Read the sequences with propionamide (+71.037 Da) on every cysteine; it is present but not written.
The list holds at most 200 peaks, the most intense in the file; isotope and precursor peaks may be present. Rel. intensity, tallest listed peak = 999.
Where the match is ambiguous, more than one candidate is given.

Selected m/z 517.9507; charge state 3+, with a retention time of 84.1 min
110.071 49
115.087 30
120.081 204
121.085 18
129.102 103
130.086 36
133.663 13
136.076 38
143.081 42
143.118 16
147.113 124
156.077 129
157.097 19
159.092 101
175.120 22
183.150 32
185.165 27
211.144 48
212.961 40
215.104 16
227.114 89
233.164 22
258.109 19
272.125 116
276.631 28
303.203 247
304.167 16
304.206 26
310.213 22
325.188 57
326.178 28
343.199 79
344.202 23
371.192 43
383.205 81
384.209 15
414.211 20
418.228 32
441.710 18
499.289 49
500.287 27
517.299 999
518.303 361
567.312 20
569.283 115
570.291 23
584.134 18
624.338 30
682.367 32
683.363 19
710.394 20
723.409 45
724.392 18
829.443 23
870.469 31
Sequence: AADPLVGVFLWGVAH
ID confidence: 99%
Also possible: none in contention
Modified residues: none | Chemical formula: C75H110N18O18 | Monoisotopic mass: 1550.8245 Da | Matched intensity: 35% | Residues whose order the peaks leave open: P4-V6
Peaks accounted for:
mz,ion
120.081,F immonium
156.077,y1
569.283,y5
129.102,int. VG-CO
159.092,W immonium
227.114,y2
383.205,y4
110.071,H immonium
211.144,int. PL
723.409,b8
143.081,b2
183.150,int. PL-CO
682.367,y6
870.469,b9
624.338,b7
115.087,a2
326.178,y3
570.291,y5 isotope
829.443,y7
310.213,int. PLV
414.211,int. WGVA
567.312,b6
258.109,b3
157.097,int. VG
121.085,F immonium isotope
304.167,int. GVF
384.209,y4 isotope

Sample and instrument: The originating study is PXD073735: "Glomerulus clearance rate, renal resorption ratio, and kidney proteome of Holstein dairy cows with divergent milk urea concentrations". This one is from Bos taurus. Conditions of this sample: strain: German Holstein; material: kidney cortex and medulla; medium: total mixed ration, 15% crude protein. Digest: trypsin. Note that the instrument was Q Exactive HF.